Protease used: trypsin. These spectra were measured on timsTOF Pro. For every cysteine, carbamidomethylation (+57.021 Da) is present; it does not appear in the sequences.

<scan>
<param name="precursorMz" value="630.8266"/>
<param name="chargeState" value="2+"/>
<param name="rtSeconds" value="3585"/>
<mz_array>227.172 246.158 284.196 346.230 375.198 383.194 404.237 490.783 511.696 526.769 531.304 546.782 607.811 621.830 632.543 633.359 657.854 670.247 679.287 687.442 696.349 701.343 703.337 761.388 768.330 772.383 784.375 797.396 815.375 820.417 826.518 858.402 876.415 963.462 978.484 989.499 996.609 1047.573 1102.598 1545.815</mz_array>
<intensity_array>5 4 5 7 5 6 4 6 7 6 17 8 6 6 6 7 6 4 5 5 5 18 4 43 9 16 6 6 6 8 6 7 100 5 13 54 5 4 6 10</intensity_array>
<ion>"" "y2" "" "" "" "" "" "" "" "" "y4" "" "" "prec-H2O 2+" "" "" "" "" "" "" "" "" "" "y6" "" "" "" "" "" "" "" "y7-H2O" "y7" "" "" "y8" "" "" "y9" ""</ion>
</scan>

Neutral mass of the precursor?
1259.639 Da, obtained as 2 × (m/z − 1.00728).

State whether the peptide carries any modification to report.
Negative.

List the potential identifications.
{"GTLIDETWVAR": "confident"}

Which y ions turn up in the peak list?
y2, y4, y6, y7, y8 and y9.

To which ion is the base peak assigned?
The ion observed at m/z 876.415 is y7. It represents the last 7 residues (DETWVAR), charge 1+.

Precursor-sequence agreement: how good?
The error is -9.8 ppm relative to the theoretical m/z of 630.8328.